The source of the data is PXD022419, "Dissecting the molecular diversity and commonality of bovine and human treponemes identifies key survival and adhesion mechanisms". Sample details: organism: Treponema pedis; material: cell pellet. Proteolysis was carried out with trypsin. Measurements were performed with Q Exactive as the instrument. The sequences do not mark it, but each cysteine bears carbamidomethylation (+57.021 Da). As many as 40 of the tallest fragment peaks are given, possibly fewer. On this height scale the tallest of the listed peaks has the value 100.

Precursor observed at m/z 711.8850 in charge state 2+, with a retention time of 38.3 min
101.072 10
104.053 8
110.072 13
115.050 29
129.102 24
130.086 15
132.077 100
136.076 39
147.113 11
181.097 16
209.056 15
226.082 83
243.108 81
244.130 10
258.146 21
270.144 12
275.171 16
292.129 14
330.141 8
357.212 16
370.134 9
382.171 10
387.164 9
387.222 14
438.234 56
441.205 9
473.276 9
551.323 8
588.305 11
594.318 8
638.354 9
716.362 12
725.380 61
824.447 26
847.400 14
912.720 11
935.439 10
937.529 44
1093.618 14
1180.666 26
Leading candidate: NQSGVIVSSIYQK
ID confidence: confident, 99%
PTMs: none
Elemental formula: C62H103N17O21
Precursor error: +2.8 ppm
Precursor neutral mass: 1421.755 Da
Order not shown by the fragments: N1-Q2
Peak annotations:
147.11 → y1 +K
275.17 → y2 +Q
438.23 → y3 +Y
551.32 → y4 +I
638.35 → y5 +S
725.38 → y6 +S
824.45 → y7 +V
937.53 → y8 +I
1093.62 → y10 +GV
1180.67 → y11 +S
243.11 → b2 +NQ
330.14 → b3 +S
387.16 → b4 +G
129.10 → y1-H2O
130.09 → y1-NH3
258.15 → y2-NH3
226.08 → b2-NH3
370.13 → b4-NH3
244.13 → int(SGV)
292.13 → int(YQ)
357.21 → int(SGVI)
387.22 → int(IVSS)
101.07 → immonium Q
136.08 → immonium Y